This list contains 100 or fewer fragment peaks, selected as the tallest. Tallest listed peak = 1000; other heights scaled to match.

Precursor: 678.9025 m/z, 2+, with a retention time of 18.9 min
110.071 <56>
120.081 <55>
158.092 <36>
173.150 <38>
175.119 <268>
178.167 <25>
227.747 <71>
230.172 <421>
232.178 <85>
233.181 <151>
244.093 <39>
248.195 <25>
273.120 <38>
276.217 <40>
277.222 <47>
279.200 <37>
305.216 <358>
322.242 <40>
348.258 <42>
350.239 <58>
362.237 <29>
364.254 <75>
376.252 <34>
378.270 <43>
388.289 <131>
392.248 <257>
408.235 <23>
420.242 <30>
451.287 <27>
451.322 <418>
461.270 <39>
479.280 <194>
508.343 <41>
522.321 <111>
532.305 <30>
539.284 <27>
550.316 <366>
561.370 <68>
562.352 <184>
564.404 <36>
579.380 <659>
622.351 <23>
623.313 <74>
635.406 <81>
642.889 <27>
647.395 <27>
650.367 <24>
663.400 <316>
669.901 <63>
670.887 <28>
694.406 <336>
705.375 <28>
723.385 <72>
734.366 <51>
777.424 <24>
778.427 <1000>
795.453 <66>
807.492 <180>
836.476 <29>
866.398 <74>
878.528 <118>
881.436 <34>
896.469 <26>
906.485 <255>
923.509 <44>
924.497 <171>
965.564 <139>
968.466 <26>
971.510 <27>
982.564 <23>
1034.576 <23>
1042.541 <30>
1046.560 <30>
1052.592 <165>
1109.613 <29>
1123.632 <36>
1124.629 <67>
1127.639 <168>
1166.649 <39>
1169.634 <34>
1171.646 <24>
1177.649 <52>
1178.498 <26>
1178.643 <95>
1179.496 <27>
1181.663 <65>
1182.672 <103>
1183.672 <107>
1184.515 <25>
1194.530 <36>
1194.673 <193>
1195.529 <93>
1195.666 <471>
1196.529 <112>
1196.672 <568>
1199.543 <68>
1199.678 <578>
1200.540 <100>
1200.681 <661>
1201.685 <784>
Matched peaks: 451.32: y1 +K[TMTpro] | 579.38: y2 +Q | 694.41: y3 +D | 807.49: y4 +L | 878.53: y5 +A | 965.56: y6 +S | 392.25: b1 +[TMTpro]-S | 479.28: b2 +S | 550.32: b3 +A | 663.40: b4 +L | 778.43: b5 +D | 906.49: b6 +Q | 561.37: y2-H2O | 562.35: y2-NH3 | 461.27: b2-H2O | 532.31: b3-H2O | 364.25: a1 | 451.29: a2 | 522.32: a3 | 635.41: a4 | 669.90: precursor-H2O++ | 305.22: cleaved tag
Proposed peptides: {"[TMTpro]-SSALDQK[TMTpro]": "very strong"}
Modifications: a TMTpro tag on the N-terminus and a TMTpro tag on K7
Explained intensity: 41%
Bonds covered: 6 of 6
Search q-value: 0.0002
Source protein: Msx2-interacting protein (SPEN, Q96T58)
Position in protein: 910-916
Taxon: Homo sapiens
Observed mass: 1355.790 Da
Order not fixed by the main ion series: none

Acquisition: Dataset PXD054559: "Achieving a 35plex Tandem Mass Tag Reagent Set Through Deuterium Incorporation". The sample originates from Homo sapiens. Sample conditions: material: cells. Digestion protease: trypsin. Fragmented by HCD.